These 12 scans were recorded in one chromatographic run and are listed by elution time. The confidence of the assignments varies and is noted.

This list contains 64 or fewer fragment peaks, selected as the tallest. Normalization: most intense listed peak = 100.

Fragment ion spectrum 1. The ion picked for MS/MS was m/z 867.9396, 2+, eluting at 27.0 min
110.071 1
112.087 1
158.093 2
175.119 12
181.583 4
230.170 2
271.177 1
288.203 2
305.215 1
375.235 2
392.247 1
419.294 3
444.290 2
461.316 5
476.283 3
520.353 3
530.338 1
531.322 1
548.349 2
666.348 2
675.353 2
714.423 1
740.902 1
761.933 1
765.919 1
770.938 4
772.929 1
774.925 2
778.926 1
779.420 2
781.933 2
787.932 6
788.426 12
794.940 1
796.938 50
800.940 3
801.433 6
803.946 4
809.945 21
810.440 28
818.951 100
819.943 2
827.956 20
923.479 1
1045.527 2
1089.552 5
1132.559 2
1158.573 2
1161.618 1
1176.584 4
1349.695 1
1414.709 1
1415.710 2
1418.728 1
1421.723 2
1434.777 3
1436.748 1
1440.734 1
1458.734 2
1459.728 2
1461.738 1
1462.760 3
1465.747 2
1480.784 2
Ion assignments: 818.951 -> prec-H3PO4²⁺; 175.119 -> y1; 461.316 -> b1; 1089.552 -> y11-H3PO4; 1176.584 -> y12-H3PO4; 520.353 -> a2; 476.283 -> y4; 548.349 -> b2; 288.203 -> y2; 675.353 -> b11-H3PO4²⁺; 375.235 -> y3; 158.093 -> y1-NH3; 1161.618 -> b9-H3PO4; 305.215 -> intact tag; 271.177 -> y2-NH3; 531.322 -> b2-NH3; 112.087 -> imm R-NH3; 923.479 -> y9; 530.338 -> b2-H2O; 1349.695 -> b11-H3PO4; 714.423 -> b4-H3PO4
Putative peptide: (+304.21)-RSPS(+79.97)TASTSTSLR
Confidence: 95%
Chemical formula: C61[13C]7H121N20[15N]2O28P
Species: Plasmodium falciparum

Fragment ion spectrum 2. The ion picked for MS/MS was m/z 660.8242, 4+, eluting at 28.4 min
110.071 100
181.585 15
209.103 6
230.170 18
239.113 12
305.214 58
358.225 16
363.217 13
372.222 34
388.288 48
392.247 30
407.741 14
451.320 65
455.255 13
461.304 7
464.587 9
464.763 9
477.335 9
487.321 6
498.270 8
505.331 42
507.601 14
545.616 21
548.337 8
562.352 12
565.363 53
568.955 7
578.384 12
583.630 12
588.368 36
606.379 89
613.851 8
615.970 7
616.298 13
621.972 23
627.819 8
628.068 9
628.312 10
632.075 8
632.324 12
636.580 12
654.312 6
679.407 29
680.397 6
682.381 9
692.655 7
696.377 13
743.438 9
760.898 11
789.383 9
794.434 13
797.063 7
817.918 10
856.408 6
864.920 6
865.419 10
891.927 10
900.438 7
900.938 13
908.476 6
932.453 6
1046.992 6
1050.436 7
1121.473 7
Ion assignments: 110.071 -> imm H; 606.379 -> b3; 451.320 -> y1; 305.214 -> intact tag; 565.363 -> y2; 505.331 -> b2; 588.368 -> b3-H2O; 372.222 -> b4²⁺; 392.247 -> b1; 679.407 -> y3; 407.741 -> b5²⁺; 794.434 -> y4; 900.938 -> y13-H3PO4²⁺+i; 363.217 -> b4-H2O²⁺; 696.377 -> b10-H3PO4²⁺; 239.113 -> internal TH; 578.384 -> a3; 760.898 -> b11-H3PO4²⁺; 817.918 -> b12-H3PO4²⁺; 865.419 -> y12-H3PO4²⁺+i; 477.335 -> a2; 743.438 -> b4; 464.763 -> b6²⁺; 548.337 -> y2-NH3; 900.438 -> y13-H3PO4²⁺; 932.453 -> b14-H3PO4²⁺; 908.476 -> y5; 487.321 -> b2-H2O; 209.103 -> internal HA; 864.920 -> y12-H3PO4²⁺
Putative peptide: (+304.21)-SLTHANS(+79.97)RTHENNDNNK(+304.21)
Confidence: 50%
Alternatives: (+304.21)-SLTHANSRT(+79.97)HENNDNNK(+304.21) (confidence 45%)
Positional isomers that this scan does not fully resolve.
Species: Plasmodium falciparum

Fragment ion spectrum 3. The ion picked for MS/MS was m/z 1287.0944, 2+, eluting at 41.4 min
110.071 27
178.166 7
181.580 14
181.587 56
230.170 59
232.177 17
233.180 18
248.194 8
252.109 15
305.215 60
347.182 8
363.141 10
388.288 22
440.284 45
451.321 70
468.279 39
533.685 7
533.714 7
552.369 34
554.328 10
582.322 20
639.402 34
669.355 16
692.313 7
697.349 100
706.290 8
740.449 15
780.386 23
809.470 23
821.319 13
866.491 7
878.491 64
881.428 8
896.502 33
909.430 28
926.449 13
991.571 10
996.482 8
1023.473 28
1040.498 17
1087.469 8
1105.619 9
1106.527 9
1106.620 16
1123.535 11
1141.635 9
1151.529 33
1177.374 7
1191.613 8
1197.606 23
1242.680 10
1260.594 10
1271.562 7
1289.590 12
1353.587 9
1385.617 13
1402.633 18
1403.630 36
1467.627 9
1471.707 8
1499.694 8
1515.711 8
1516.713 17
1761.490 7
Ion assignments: 697.349 -> b3; 451.321 -> y1; 305.215 -> intact tag; 440.284 -> a1; 468.279 -> b1; 639.402 -> y3; 552.369 -> y2; 1151.529 -> b7-CH4SO; 896.502 -> y6-H3PO4; 1023.473 -> b6-CH4SO; 909.430 -> b5-CH4SO; 110.071 -> imm H; 809.470 -> y5-H3PO4; 780.386 -> b4-CH4SO; 582.322 -> b2; 1402.633 -> b9-CH4SO; 669.355 -> a3; 740.449 -> y4; 554.328 -> a2; 1087.469 -> b6; 1515.711 -> b10-CH4SO
Putative peptide: (+304.21)-YNDM(+15.99)ENQHNLSS(+79.97)TSTK(+304.21)
Confidence: 90%
Alternatives: (+304.21)-YNDM(+15.99)ENQHNLS(+79.97)STSTK(+304.21) (confidence 10%)
Positional isomers that this scan does not fully resolve.
Chemical formula: C91[13C]14H168N25[15N]4O41PS
Species: Plasmodium falciparum

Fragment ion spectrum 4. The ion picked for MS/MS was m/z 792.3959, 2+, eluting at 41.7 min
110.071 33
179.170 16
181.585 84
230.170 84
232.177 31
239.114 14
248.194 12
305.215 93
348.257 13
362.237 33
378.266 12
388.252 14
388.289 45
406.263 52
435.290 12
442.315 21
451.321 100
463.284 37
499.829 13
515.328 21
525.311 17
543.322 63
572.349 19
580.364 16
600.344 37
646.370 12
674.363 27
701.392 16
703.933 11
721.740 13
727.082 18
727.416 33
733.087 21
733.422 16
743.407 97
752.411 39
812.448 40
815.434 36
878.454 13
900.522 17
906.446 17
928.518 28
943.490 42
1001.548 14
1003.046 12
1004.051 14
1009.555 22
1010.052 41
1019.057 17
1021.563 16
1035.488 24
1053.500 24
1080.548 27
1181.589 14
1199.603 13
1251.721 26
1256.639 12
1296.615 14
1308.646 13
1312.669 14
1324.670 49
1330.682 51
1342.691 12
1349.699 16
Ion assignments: 451.321 -> y1; 743.407 -> prec-H3PO4²⁺; 305.215 -> intact tag; 543.322 -> b2; 406.263 -> b1; 943.490 -> y5-H3PO4; 812.448 -> y4-H3PO4; 110.071 -> imm H; 674.363 -> b3; 1080.548 -> y6-H3PO4; 1035.488 -> b6-H3PO4; 515.328 -> a2; 906.446 -> b5-H3PO4; 525.311 -> b2-H2O; 580.364 -> y2; 646.370 -> a3; 378.266 -> a1
Putative peptide: (+304.21)-THMS(+79.97)YEK(+304.21)
Confidence: 95%
Chemical formula: C54[13C]14H109N12[15N]4O22PS
Species: Plasmodium falciparum

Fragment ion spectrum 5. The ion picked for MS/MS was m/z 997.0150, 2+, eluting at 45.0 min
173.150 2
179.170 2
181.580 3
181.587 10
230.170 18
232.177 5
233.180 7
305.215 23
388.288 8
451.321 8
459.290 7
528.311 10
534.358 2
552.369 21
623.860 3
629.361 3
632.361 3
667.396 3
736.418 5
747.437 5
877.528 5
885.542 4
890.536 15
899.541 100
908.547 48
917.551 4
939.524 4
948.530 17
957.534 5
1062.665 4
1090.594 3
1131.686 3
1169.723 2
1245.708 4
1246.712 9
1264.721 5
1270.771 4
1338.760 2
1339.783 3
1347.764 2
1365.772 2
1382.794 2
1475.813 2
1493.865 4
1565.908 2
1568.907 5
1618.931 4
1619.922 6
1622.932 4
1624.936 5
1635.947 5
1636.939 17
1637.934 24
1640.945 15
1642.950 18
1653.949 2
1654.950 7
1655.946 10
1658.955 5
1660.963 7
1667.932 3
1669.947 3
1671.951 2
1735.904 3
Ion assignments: 305.215 -> intact tag; 552.369 -> y2; 528.311 -> b3-H3PO4; 451.321 -> y1; 459.290 -> b2; 736.418 -> y4-H3PO4; 667.396 -> y3; 629.361 -> b4-H3PO4; 534.358 -> y2-H2O
Putative peptide: (+304.21)-PGS(+79.97)TK(+304.21)S(+79.97)DTK(+304.21)
Confidence: 85%
Alternatives: (+304.21)-PGST(+79.97)K(+304.21)S(+79.97)DTK(+304.21) (confidence 5%)
Positional isomers that this scan does not fully resolve.
Chemical formula: C61[13C]21H142N14[15N]6O31P2
Species: Plasmodium falciparum

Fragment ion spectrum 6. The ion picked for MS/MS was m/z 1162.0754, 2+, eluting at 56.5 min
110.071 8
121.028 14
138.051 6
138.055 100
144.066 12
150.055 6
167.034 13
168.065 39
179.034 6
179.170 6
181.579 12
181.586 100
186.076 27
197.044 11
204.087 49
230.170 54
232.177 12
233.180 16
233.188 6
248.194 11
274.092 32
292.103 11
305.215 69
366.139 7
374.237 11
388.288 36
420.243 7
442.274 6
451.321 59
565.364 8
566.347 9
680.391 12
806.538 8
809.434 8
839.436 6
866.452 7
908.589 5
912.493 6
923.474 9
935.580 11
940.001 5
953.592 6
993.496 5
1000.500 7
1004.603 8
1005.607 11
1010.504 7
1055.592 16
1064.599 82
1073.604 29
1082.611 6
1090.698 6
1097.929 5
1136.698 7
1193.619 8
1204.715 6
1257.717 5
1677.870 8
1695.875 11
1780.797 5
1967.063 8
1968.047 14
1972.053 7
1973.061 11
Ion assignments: 305.215 -> intact tag; 451.321 -> y1; 680.391 -> y3; 935.580 -> b3-H3PO4; 923.474 -> y6; 566.347 -> y2; 809.434 -> y4; 806.538 -> b2-H3PO4; 1010.504 -> y7; 866.452 -> y5
Putative peptide: (+304.21)-S(+79.97)K(+304.21)ES(+79.97)LSGGENDK(+304.21)
Confidence: 85%
Chemical formula: C73[13C]21H160N18[15N]6O38P2

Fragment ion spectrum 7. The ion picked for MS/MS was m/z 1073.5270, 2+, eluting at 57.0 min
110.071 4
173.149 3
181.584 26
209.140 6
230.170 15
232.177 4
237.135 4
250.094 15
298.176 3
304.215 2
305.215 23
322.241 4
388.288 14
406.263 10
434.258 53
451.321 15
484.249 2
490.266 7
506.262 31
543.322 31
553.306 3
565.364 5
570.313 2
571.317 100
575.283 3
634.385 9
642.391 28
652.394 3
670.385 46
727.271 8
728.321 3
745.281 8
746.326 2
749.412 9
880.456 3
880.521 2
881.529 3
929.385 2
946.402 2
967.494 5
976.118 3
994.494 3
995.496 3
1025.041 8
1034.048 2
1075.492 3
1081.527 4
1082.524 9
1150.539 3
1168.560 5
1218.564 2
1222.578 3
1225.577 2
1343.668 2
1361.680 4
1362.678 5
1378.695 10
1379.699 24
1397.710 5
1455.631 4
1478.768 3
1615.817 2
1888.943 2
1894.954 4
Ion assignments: 571.317 -> b2; 434.258 -> b1; 670.385 -> b3; 543.322 -> a2; 642.391 -> a3; 305.215 -> intact tag; 451.321 -> y1; 406.263 -> a1; 1378.695 -> y10-H3PO4; 634.385 -> y3-H3PO4; 209.140 -> internal HV-CO; 565.364 -> y2; 1168.560 -> y8-H3PO4; 1081.527 -> y7-H3PO4; 237.135 -> internal HV; 110.071 -> imm H; 880.456 -> y5-H3PO4; 298.176 -> internal PLS; 995.496 -> y6-H3PO4+i; 994.494 -> y6-H3PO4; 553.306 -> b2-H2O; 880.521 -> b5
Putative peptide: (+304.21)-EHVPLSSNMDS(+79.97)NK(+304.21)
Confidence: 95%
Chemical formula: C75[13C]14H147N20[15N]4O32PS
Species: Plasmodium falciparum

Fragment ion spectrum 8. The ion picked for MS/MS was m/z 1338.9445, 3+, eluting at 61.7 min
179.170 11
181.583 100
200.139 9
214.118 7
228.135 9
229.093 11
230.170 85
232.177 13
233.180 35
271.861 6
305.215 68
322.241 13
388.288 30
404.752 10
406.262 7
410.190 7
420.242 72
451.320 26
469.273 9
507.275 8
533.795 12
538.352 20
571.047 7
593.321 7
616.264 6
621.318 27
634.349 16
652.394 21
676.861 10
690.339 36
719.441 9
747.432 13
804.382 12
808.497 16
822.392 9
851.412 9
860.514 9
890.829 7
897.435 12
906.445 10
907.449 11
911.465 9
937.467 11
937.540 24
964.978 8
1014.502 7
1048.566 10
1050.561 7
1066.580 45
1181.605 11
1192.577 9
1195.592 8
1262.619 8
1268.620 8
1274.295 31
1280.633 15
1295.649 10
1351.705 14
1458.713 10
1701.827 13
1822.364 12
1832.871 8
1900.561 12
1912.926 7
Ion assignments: 420.242 -> b1; 305.215 -> intact tag; 1066.580 -> y6; 690.339 -> b4-H3PO4; 621.318 -> b3; 451.320 -> y1; 937.540 -> y5; 652.394 -> y3; 538.352 -> y2; 808.497 -> y4; 1351.705 -> b7-H3PO4; 533.795 -> y6²⁺; 804.382 -> b5-H3PO4; 907.449 -> y12²⁺; 1181.605 -> y7; 1458.713 -> y9; 404.752 -> y4²⁺; 1048.566 -> y6-H2O; 1295.649 -> y8; 469.273 -> y5²⁺; 507.275 -> b2; 593.321 -> a3
Putative peptide: (+304.21)-DSNS(+79.97)NK(+304.21)DS(+79.97)EENVNLNQYNDEERNSK(+304.21)
Confidence: 95%
Chemical formula: C139[13C]21H257N41[15N]6O68P2
Species: Plasmodium falciparum

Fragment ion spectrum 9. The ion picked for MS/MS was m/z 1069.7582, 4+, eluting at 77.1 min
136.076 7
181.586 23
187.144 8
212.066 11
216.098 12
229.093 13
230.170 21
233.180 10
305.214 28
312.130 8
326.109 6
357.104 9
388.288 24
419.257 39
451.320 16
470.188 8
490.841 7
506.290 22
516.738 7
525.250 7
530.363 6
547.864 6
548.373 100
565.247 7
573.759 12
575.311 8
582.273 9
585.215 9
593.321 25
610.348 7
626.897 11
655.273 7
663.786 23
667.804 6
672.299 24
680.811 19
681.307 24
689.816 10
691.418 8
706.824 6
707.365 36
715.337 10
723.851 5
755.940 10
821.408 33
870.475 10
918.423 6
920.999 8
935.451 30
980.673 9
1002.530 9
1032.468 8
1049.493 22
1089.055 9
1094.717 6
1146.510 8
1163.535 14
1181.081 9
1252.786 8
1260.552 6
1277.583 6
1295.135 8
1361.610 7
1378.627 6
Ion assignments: 548.373 -> y2; 419.257 -> b1; 707.365 -> b4; 821.408 -> b5; 935.451 -> b6; 305.214 -> intact tag; 593.321 -> b3; 506.290 -> b2; 1049.493 -> b7; 451.320 -> y1; 1163.535 -> b8; 229.093 -> internal NN; 216.098 -> internal NT; 626.897 -> y6²⁺; 755.940 -> y8²⁺; 870.475 -> y10²⁺; 1002.530 -> y12²⁺; 980.673 -> y3; 691.418 -> y7²⁺; 1032.468 -> b7-NH3; 575.311 -> b3-H2O; 920.999 -> y11²⁺; 1146.510 -> b8-NH3; 1252.786 -> y6; 1361.610 -> b10-NH3; 136.076 -> imm Y; 490.841 -> y3²⁺; 918.423 -> b6-NH3; 1094.717 -> y4; 1277.583 -> b9; 547.864 -> y4²⁺; 1260.552 -> b9-NH3; 1378.627 -> b10; 530.363 -> y2-H2O
Putative peptide: (+304.21)-NSSNNNNNNTIVDIS(+79.97)DGDYTNDEEGTNK(+304.21)PK(+304.21)
Confidence: 90%
Chemical formula: C154[13C]21H279N44[15N]6O71P
Species: Plasmodium falciparum

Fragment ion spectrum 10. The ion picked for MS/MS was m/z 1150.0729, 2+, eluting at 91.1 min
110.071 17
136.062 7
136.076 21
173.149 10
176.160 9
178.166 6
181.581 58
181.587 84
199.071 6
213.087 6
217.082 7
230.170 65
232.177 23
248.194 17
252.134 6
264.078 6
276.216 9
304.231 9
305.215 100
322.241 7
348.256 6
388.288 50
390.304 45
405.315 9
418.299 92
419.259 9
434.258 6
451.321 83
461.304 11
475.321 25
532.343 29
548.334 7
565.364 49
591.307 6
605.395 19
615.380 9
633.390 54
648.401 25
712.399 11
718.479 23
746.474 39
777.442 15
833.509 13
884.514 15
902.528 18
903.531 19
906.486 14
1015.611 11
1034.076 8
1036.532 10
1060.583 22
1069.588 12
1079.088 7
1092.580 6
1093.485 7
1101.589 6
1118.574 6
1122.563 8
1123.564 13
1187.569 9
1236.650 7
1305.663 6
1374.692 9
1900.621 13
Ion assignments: 305.215 -> intact tag; 418.299 -> b1; 451.321 -> y1; 633.390 -> b4; 565.364 -> y2; 390.304 -> a1; 746.474 -> b5; 532.343 -> b3; 475.321 -> b2; 648.401 -> y3-CH4SO; 718.479 -> a5; 605.395 -> a4; 903.531 -> b7-H3PO4+i; 902.528 -> b7-H3PO4; 777.442 -> y4-CH4SO; 906.486 -> y5-CH4SO; 833.509 -> b6; 1015.611 -> b8-H3PO4; 712.399 -> y3; 615.380 -> b4-H2O; 1122.563 -> y7-CH4SO; 548.334 -> y2-NH3
Putative peptide: (+304.21)-LGGTISS(+79.97)ISEEEM(+15.99)NK(+304.21)
Confidence: 70%
Alternatives: (+304.21)-LGGTISSIS(+79.97)EEEM(+15.99)NK(+304.21) (confidence 30%)
Positional isomers that this scan does not fully resolve.
Species: Plasmodium falciparum

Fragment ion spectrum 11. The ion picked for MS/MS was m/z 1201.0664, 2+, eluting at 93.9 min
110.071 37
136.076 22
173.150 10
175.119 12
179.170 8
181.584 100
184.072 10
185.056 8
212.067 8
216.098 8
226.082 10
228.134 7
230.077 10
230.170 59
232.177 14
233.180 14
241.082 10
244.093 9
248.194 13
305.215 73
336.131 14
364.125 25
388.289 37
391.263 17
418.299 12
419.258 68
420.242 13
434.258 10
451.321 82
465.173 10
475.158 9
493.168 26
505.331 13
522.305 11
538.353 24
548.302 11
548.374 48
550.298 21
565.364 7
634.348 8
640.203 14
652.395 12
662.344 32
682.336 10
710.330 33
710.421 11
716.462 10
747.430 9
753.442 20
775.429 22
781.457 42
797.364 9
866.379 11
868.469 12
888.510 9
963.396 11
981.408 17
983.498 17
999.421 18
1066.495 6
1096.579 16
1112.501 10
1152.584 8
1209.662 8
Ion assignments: 451.321 -> y1; 305.215 -> intact tag; 419.258 -> b1; 710.330 -> b3; 538.353 -> y2; 550.298 -> b2; 753.442 -> y4; 981.408 -> b6-H3PO4; 983.498 -> y6; 391.263 -> a1; 1096.579 -> y7; 868.469 -> y5; 652.395 -> y3; 522.305 -> a2; 866.379 -> b5-H3PO4; 682.336 -> a3; 797.364 -> b4; 1209.662 -> y8
Putative peptide: (+304.21)-NMC(+57.02)SS(+79.97)DIILDDTNSK(+304.21)
Confidence: 95%
Chemical formula: C83[13C]14H164N21[15N]4O38PS2
Species: Plasmodium falciparum

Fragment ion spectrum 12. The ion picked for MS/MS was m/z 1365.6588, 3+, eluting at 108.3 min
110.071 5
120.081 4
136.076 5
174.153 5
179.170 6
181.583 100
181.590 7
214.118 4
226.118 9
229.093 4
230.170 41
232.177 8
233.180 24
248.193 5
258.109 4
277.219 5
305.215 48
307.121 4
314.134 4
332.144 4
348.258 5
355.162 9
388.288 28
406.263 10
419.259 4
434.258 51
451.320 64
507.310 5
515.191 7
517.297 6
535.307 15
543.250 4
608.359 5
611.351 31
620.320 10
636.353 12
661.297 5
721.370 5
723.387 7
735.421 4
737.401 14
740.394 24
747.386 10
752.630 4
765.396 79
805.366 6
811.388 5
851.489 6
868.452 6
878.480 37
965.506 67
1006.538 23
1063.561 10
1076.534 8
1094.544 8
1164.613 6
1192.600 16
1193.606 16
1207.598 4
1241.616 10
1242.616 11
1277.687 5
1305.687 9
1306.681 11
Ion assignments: 765.396 -> b4; 965.506 -> y5; 451.320 -> y1; 434.258 -> b1; 305.215 -> intact tag; 878.480 -> b5; 611.351 -> y2; 740.394 -> y3; 1006.538 -> b6; 1193.606 -> b8+i; 1192.600 -> b8; 535.307 -> b2; 737.401 -> a4; 636.353 -> b3; 1306.681 -> b9+i; 1242.616 -> y7+i; 747.386 -> b4-H2O; 1241.616 -> y7; 406.263 -> a1; 1063.561 -> b7; 355.162 -> internal EPQ; 226.118 -> internal PQ; 1305.687 -> b9; 1094.544 -> y6; 1076.534 -> y6-H2O; 515.191 -> internal PQEC(+57.02); 868.452 -> y4; 517.297 -> b2-H2O; 1164.613 -> a8; 507.310 -> a2; 608.359 -> a3; 1277.687 -> a9; 120.081 -> imm F; 332.144 -> internal TTE; 314.134 -> internal TTE-H2O; 258.109 -> internal QE
Putative peptide: (+304.21)-ETTEIQGEIM(+15.99)GETK(+304.21)SS(+79.97)IEADFEPQEC(+57.02)K(+304.21)
Confidence: 45%
Alternatives: (+304.21)-ETTEIQGEIM(+15.99)GETK(+304.21)S(+79.97)SIEADFEPQEC(+57.02)K(+304.21) (confidence 35%); (+304.21)-ETTEIQGEIM(+15.99)GET(+79.97)K(+304.21)SSIEADFEPQEC(+57.02)K(+304.21) (confidence 20%)
Positional isomers that this scan does not fully resolve.
Species: Plasmodium falciparum

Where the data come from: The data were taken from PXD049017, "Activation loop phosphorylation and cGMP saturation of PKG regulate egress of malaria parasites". Sample from Plasmodium falciparum 3D7. The study examines how stimulation loop phosphorylation (T695) and cGMP binding regulate the Plasmodium falciparum cGMP-dependent protein kinase PKG during egress. Schizonts from a PKG-GFP control line and rapamycin-treated T695A and T695E mutant lines were synchronised with compound 2, released for 15 minutes, and profiled by TMTpro 18-plex phosphoproteomics. All conditions are mixed in each run. Sample conditions: strain: 3D7; material: schizonts; treatment: compound 2 for 2 h then washout for 15 min; extract: phosphopeptides (SMOAC TiO2 and Fe-NTA), high pH reversed-phase fraction; tmt mix: PKG-GFP control, pkg T695A and pkg T695E lines (rapamycin treated), 3 biological x 2 technical replicates; fraction: 4. Proteins were subjected to digestion with trypsin. The instrument in this experiment was Orbitrap Eclipse; ions were fragmented by HCD.